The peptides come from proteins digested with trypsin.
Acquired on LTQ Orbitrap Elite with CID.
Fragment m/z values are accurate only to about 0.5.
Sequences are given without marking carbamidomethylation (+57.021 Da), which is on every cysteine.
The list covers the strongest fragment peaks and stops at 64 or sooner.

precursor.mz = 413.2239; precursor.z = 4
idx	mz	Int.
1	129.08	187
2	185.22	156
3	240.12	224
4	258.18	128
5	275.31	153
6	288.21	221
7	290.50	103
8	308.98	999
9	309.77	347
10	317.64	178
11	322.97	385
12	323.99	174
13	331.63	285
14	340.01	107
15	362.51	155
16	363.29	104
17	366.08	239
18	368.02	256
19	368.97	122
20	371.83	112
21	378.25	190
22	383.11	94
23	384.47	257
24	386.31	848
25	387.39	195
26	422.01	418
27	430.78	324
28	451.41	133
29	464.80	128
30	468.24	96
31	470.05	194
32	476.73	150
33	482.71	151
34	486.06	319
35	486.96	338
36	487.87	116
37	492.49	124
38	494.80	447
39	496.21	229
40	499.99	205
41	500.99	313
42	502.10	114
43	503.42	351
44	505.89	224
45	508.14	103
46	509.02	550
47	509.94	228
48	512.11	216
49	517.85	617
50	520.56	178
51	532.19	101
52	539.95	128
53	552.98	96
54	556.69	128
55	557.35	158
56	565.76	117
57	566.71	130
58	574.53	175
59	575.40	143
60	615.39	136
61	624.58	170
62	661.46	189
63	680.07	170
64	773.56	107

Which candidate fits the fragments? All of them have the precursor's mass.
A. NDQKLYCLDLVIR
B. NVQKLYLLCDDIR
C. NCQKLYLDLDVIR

Candidate C.

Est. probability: 0.99
Ions assigned: 422.01: y7++; 322.97: b5++; 288.21: y2; 624.58: y10++; 615.39: y5